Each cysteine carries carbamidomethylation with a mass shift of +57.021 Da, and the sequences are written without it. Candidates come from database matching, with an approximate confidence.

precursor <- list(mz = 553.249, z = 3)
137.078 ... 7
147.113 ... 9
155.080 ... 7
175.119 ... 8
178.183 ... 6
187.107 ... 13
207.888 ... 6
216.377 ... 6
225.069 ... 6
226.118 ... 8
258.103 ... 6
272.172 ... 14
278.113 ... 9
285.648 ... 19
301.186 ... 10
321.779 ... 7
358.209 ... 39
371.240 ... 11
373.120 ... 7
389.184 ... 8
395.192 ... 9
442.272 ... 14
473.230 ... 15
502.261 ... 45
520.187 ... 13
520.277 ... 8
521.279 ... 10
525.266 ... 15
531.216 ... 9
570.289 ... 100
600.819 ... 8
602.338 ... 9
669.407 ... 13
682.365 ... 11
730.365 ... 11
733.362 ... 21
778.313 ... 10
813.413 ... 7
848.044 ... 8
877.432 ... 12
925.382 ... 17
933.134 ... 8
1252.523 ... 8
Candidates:
1. YNKPDCFYPDGPGK (confidence 99%)
PTMs: only the fixed ones; Elemental formula: C75H104N18O23S; Calculated monoisotopic mass: 1656.7242 Da; Share of listed intensity explained: 52%; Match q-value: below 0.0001; Source protein: Chromatin structure-remodeling complex protein RSC30 (RSC30, P38781); Residues: 38-51; Taxon: Saccharomyces cerevisiae; Measured neutral mass: 1656.725 Da; Residues the ladder does not order: Y1-N2, P4-C6, P12-G13
Identified fragments:
147.113 → y1 +K
301.186 → y3 +PG
358.209 → y4 +G
473.230 → y5 +D
570.289 → y6 +P
285.648 → y6(2+)
733.362 → y7 +Y
1252.523 → y11
278.113 → b2 +YN
778.313 → b6
925.382 → b7 +F
187.107 → y2-NH3
389.184 → b3-NH3
155.080 → internal-GP
373.120 → internal-PDC
520.187 → internal-PDCF

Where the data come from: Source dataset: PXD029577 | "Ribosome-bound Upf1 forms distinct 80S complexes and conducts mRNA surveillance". Species of origin: Saccharomyces cerevisiae. RNase I-digested lysates; anti-FLAG immunopurification of ribosomes; sucrose cushion pelleting; short SDS-PAGE, in-gel trypsin digestion; nanoLC C18 reversed-phase, 60 min gradient; data-dependent HCD MS/MS on Orbitrap Fusion Lumos or Q Exactive. Sample details: method: Orbitrap Fusion Lumos, C-terminal FLAG tag dataset. The protease here was trypsin.